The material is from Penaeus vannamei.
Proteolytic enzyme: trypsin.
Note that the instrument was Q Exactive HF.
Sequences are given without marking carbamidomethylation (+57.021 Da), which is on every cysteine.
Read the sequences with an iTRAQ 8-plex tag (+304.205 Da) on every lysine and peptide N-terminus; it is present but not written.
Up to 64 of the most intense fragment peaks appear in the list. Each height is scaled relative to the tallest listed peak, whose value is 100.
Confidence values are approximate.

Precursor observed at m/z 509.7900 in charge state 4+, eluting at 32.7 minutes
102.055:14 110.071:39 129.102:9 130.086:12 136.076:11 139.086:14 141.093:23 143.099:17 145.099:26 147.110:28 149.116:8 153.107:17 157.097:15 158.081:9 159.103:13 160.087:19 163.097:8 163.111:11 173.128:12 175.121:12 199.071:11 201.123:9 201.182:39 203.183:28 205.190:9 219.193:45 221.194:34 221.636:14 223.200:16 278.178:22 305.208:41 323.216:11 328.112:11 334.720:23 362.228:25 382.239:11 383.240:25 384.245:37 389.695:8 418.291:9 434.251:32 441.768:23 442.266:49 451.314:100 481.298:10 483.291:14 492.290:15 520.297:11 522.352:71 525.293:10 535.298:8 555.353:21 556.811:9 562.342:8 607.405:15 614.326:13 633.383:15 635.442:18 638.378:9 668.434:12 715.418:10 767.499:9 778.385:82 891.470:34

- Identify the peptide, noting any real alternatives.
  HILVDTEDTTVGK (99%)

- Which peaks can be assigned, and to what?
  [(102.055, "Imm-E"), (110.071, "Imm-H"), (221.636, "b1++"), (278.178, "b2++"), (305.208, "whole tag"), (334.720, "b3++"), (441.768, "b5++"), (442.266, "b1"), (451.314, "y1"), (483.291, "b6-H2O++"), (492.290, "b6++"), (555.353, "b2"), (556.811, "b7++"), (607.405, "y3"), (614.326, "b8++"), (668.434, "b3"), (767.499, "b4")]

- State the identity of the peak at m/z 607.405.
  The ion at m/z 607.405 is y3, corresponding to the last 3 residues (VGK), charge 1+.

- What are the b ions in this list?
  b1, b2, b3, b4, b5, b6, b7 and b8.